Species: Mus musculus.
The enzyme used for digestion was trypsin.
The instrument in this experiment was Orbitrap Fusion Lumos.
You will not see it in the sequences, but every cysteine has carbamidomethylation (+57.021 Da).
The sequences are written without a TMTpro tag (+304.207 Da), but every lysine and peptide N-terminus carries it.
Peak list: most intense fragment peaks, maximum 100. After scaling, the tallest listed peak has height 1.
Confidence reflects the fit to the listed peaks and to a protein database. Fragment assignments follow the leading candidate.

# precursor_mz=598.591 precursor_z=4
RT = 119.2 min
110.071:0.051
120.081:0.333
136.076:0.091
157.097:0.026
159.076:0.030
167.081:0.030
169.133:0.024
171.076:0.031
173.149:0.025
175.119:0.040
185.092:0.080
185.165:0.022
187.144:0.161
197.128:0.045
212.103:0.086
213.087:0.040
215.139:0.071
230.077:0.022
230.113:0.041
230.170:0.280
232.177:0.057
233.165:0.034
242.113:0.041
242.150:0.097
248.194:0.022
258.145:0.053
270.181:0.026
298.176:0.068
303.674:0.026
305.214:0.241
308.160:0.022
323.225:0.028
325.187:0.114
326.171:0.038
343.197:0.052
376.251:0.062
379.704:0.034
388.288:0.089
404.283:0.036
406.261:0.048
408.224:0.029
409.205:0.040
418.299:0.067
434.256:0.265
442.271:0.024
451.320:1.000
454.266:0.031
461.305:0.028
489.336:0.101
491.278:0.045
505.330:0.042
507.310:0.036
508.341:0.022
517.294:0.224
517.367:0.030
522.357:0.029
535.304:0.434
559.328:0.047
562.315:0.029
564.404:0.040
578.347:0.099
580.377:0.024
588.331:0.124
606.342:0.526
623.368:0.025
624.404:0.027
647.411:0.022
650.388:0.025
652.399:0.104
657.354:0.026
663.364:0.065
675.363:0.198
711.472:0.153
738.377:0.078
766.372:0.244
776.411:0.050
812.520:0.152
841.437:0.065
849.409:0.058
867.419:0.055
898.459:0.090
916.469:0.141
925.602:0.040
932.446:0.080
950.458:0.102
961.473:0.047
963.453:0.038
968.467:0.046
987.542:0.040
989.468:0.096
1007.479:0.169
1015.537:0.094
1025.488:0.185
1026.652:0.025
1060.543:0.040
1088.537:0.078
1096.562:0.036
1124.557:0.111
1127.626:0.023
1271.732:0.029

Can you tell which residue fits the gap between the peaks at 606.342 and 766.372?
Spacing 160.030 -> cysteine (C) with carbamidomethylation, residue mass 160.031.

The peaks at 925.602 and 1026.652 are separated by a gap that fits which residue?
Delta = 101.050; match: threonine (T) (residue mass 101.048).

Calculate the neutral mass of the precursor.
From (m/z − 1.00728) × 4 we get 2390.335 Da.

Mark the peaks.
* 451.320 = y_1 +K
* 711.472 = y_3 +LF
* 812.520 = y_4 +T
* 925.602 = y_5 +L
* 1026.652 = y_6 +T
* 434.256 = b_1 +E
* 535.304 = b_2 +T
* 606.342 = b_3 +A
* 766.372 = b_4 +C
* 867.419 = b_5 +T
* 968.467 = b_6 +T
* 1025.488 = b_7 +G
* 1124.557 = b_8 +V
* 580.377 = y_2-H2O
* 517.294 = b_2-H2O
* 588.331 = b_3-H2O
* 849.409 = b_5-H2O
* 950.458 = b_6-H2O
* 1007.479 = b_7-H2O
* 406.261 = a_1
* 507.310 = a_2
* 578.347 = a_3
* 738.377 = a_4
* 1096.562 = a_8
* 157.097 = int(GV)
* 159.076 = int(TG)
* 187.144 = int(TL-CO)
* 197.128 = int(TL-H2O)
* 212.103 = int(QT-H2O)
* 215.139 = int(TL)
* 230.113 = int(QT)
* 242.150 = int(LQ)
* 258.145 = int(TGV)
* 270.181 = int(GVL)
* 325.187 = int(LQT-H2O)
* 343.197 = int(LQT)
* 120.081 = immonium F
* 305.214 = whole tag

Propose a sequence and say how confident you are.
ETACTTGVLQTLTLFK [firm, 99%]

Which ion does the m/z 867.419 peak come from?
m/z 867.419: b_5, the first 5 residues (ETACT), charge 1+.

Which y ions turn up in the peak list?
y1, y3, y4, y5 and y6.

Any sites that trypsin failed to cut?
None were missed.

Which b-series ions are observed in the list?
b1, b2, b3, b4, b5, b6, b7 and b8.